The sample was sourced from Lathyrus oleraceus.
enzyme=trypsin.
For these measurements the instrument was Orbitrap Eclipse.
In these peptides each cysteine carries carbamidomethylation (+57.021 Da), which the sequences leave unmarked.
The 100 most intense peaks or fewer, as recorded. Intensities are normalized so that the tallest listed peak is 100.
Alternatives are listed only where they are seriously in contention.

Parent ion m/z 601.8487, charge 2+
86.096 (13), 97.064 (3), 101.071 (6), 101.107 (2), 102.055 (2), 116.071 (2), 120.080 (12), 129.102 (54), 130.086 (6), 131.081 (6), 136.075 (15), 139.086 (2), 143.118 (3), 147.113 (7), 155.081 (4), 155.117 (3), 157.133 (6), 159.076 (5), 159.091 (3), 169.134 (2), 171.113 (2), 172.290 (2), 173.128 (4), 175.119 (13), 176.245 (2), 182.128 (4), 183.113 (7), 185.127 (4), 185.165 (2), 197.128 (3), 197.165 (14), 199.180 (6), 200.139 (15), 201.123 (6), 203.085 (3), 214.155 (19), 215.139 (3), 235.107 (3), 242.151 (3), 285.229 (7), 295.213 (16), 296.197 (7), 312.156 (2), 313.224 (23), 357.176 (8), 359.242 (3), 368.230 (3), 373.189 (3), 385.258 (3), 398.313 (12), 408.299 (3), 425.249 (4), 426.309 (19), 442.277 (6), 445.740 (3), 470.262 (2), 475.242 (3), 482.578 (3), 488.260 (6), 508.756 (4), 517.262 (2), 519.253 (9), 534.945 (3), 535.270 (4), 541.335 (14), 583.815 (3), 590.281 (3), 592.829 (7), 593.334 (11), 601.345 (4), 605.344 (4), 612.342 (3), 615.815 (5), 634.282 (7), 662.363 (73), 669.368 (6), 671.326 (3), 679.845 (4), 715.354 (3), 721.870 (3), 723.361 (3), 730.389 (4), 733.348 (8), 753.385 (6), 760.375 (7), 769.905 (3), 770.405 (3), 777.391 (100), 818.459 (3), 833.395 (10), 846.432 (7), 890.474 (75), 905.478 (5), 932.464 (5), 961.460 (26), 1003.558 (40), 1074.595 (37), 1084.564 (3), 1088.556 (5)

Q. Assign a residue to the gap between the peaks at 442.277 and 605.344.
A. The match is tyrosine (Y): gap 163.067, residue mass 163.063.

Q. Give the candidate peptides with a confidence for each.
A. KAIIN(+0.98)GYGPLR 99%

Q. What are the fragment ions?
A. 175.119 y1, 385.258 y3, 442.277 y4, 605.344 y5, 662.363 y6, 777.391 y7, 890.474 y8, 445.740 y8++, 1003.558 y9, 1074.595 y10, 200.139 b2, 313.224 b3, 426.309 b4, 541.335 b5, 368.230 y3-NH3, 425.249 y4-NH3, 182.128 b2-H2O, 183.113 b2-NH3, 295.213 b3-H2O, 296.197 b3-NH3, 408.299 b4-H2O, 101.107 a1, 285.229 a3, 398.313 a4, 593.334 parent-NH3++, 155.081 internal GP, 157.133 internal AI-CO, 185.127 internal AI, 86.096 imm(L/I), 136.075 imm(Y)

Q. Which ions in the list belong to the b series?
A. b2, b3, b4 and b5.

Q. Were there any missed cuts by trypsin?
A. 1, on the C-terminal side of K1.

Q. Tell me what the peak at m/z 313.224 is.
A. m/z: 313.224 | Ion: b3 | Description: the first 3 residues (KAI), charge 1+